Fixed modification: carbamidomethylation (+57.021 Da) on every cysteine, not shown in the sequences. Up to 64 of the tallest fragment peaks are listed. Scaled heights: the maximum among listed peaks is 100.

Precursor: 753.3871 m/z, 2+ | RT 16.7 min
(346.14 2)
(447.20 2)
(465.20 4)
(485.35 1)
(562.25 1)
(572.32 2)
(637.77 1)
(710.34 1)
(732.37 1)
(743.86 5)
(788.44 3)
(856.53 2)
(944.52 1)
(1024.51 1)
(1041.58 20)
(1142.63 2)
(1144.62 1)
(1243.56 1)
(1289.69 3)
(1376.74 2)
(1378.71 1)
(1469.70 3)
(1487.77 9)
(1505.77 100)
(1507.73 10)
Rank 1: ESFTPGVCE(+14.02)PIKK
Est. probability: 0.85
Modified residues: methylation on E9
Formula: C67H108N16O21S
Calculated mass: 1504.7596 Da
Error: +0.1 ppm
Explained intensity: 78%
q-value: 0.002
Residues the ladder does not order: G6-V7, C8-E9, P10-K13
Assignments: precursor at 1505.77 | y9 at 1041.58 | b4 at 465.20 | y11 at 1289.69 | y6 at 788.44 | y10 at 1142.63 | y12 at 1376.74 | b3-H2O at 346.14 | y8 at 944.52 | b5 at 562.25 | y4 at 485.35

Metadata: The sample was sourced from Phytophthora nicotianae. Sample details: material: zoospore flagella membrane fraction; time: zoospore stage; medium: V8 liquid medium, then 2% water agar for 7 days, zoospores released in water; extract: membrane-enriched (Mem-PER), SDS-PAGE gel band in-gel tryptic digest. The digesting enzyme was trypsin. Instrument: timsTOF Pro.